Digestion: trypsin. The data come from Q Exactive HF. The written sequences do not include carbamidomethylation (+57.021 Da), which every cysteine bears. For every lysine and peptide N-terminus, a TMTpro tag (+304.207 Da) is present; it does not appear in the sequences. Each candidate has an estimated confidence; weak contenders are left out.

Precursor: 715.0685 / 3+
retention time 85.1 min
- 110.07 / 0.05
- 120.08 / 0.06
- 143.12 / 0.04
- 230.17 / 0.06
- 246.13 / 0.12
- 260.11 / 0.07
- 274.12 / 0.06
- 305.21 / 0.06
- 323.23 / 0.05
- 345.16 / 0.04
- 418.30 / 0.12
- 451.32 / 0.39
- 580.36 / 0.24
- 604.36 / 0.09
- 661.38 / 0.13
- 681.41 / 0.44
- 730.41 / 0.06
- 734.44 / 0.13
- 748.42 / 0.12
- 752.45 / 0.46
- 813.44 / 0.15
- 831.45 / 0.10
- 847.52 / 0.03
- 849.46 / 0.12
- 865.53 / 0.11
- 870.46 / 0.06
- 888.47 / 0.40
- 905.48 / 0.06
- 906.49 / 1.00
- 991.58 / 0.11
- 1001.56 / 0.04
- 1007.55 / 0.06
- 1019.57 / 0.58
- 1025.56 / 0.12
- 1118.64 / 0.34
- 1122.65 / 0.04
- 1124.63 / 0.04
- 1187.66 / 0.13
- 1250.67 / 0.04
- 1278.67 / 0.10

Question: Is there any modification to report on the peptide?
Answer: None to report.

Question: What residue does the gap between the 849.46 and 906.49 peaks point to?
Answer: For a gap of 57.03, the match is glycine (G), with residue mass 57.02.

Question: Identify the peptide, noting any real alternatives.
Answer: IGEGSTGIVCIATEK (99%)

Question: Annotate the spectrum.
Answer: y1 (451.32) | y2 (580.36) | y3 (681.41) | y4 (752.45) | y5 (865.53) | y6 (1025.56) | y7 (1124.63) | b1 (418.30) | b3 (604.36) | b4 (661.38) | b5 (748.42) | b6 (849.46) | b7 (906.49) | b8 (1019.57) | b9 (1118.64) | b10 (1278.67) | y4-18 (734.44) | y5-18 (847.52) | y6-18 (1007.55) | b5-18 (730.41) | b6-18 (831.45) | b7-18 (888.47) | b8-18 (1001.56) | a8 (991.58) | a10 (1250.67) | internal-CI-28 (246.13) | internal-VC (260.11) | internal-CI (274.12) | internal-CIA (345.16) | cleaved tag (305.21)

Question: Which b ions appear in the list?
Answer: b1, b3, b4, b5, b6, b7, b8, b9 and b10.

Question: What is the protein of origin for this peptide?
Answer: Serine/threonine-protein kinase PAK 5 (Pak5, D4A280), residues 454 to 468.

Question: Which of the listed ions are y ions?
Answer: y1, y2, y3, y4, y5, y6 and y7.